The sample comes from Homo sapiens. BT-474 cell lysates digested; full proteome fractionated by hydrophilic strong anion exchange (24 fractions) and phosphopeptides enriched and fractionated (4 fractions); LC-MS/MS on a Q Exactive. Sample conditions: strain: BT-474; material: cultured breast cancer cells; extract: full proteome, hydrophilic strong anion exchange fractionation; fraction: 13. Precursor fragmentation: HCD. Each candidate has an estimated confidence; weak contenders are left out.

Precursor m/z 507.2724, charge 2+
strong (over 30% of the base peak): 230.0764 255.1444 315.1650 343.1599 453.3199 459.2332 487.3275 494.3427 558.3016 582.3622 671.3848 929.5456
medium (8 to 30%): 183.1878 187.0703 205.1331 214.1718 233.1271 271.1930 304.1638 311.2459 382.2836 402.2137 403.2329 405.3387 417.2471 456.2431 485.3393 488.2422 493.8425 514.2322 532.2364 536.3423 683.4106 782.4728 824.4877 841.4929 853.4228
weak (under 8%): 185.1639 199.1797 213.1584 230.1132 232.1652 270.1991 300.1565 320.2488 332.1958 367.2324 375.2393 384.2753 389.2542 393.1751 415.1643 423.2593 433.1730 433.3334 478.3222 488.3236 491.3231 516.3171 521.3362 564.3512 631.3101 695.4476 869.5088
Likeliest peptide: (+43.01)-EGLIVGFVH (prob. 0.99)
Mods: carbamylation on the N-terminus | Theoretical neutral mass: 1012.5342 Da | Precursor mass error: -3.9 ppm | Share of listed intensity explained: 47% | Backbone bonds with an ion: 7 of 8 | Order not fixed by the main ion series: V8-H9
Ions assigned: 185.1639: internal IV-CO, 213.1584: internal IV, 230.0764: b2, 255.1444: y2, 304.1638: internal VGF, 315.1650: a3, 343.1599: b3, 402.2137: y3, 403.2329: internal VGFV, 417.2471: internal IVGF, 456.2431: b4, 459.2332: y4, 558.3016: y5, 671.3848: y6, 841.4929: y8